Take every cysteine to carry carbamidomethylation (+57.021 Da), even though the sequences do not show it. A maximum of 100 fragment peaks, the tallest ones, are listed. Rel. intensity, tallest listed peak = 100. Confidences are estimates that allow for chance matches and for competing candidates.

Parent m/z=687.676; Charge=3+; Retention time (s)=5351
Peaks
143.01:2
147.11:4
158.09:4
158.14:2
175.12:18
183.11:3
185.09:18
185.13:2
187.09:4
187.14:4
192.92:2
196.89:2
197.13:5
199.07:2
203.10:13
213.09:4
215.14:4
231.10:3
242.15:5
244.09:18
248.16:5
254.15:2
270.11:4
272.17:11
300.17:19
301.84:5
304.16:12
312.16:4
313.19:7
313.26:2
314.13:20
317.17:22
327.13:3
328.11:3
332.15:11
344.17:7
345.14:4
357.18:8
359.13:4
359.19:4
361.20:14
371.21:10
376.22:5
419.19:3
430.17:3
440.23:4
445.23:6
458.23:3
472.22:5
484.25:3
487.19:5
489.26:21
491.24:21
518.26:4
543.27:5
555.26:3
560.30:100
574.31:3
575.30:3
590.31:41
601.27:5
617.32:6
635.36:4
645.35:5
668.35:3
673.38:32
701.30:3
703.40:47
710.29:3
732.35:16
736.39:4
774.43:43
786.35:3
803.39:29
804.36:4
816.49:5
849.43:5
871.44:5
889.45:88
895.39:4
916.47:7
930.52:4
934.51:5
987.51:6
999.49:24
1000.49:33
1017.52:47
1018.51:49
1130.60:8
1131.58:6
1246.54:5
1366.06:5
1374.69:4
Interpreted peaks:
175.12: y1+
361.20: y2+
489.26: y3+
560.30: y4+
673.38: y5+
774.43: y6+
889.45: y7+
1017.52: y8+
1130.60: y9+
203.10: b2+
332.15: b3+
445.23: b4+
158.09: y1-NH3+
344.17: y2-NH3+
543.27: y4-NH3+
871.44: y7-H2O+
1000.49: y8-NH3+
185.09: b2-H2O+
314.13: b3-H2O+
484.25: b5-H2O+
185.13: internal IA
213.09: internal TE-H2O
231.10: internal TE
242.15: internal QI
313.19: internal IAQ
327.13: internal QDT-H2O
345.14: internal QDT
357.18: internal DQI
359.13: internal GWD
430.17: internal WDQ
458.23: internal IQDT
472.22: internal LGWD
487.19: internal GWDQ
Peptide candidates: {"TTELGWDQIQDTIAQWR": "99%"}
Molecular formula: C91H137N25O30
Intensity explained: 52%
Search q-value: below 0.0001
Order not fixed by the main ion series: G5-Q8
Probably co-isolated: YSSVLSAYGM(ox)ALADVVDER (3+), giving y2+ 304.16, y5+ 617.32, y6+ 732.35, y7+ 803.39, y8+ 916.47, y9+ 987.51

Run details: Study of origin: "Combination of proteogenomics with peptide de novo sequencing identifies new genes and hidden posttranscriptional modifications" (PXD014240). Sample from Sordaria macrospora. The sample: strain: R19027 (wild type); genotype: wild type; genome: PRJNA391581; material: mycelium; time: 7 days; medium: BMM liquid medium; method: trypsin digestion, pH 8. Protease: trypsin.